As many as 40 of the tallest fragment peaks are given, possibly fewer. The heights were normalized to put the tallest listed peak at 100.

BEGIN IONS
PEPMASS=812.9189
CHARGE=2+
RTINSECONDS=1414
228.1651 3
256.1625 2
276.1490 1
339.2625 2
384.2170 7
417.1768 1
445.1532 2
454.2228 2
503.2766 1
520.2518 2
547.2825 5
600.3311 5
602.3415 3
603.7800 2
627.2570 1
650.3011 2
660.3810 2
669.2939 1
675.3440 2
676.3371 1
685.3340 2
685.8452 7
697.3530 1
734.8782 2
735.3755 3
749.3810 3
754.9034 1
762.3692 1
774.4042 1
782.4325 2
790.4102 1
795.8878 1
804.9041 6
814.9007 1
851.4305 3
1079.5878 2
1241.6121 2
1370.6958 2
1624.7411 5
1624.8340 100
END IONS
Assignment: [+57.0215]-VVQYLNNHPQVEK - probable
Calculated monoisotopic mass: 1623.8369 Da; Precursor error: -8.4 ppm; Explained intensity: 72%; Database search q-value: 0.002; Observed mass: 1623.823 Da; Order not shown by the fragments: L5-N6, N7-H8, Q10-V11, E12-K13
Labelled peaks: 228.17 -> a(2), 256.16 -> b(2), 276.15 -> y(2), 384.22 -> b(3), 503.28 -> y(4), 547.28 -> b(4), 600.33 -> y(5), 675.34 -> b(11)^2+, 676.34 -> y(11)-H2O^2+, 685.33 -> y(11)^2+, 734.88 -> y(12)^2+, 735.38 -> y(12)^2+ M+1, 774.40 -> b(6), 851.43 -> y(7), 1241.61 -> y(10), 1624.83 -> prec

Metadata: Enzyme used for proteolysis: trypsin.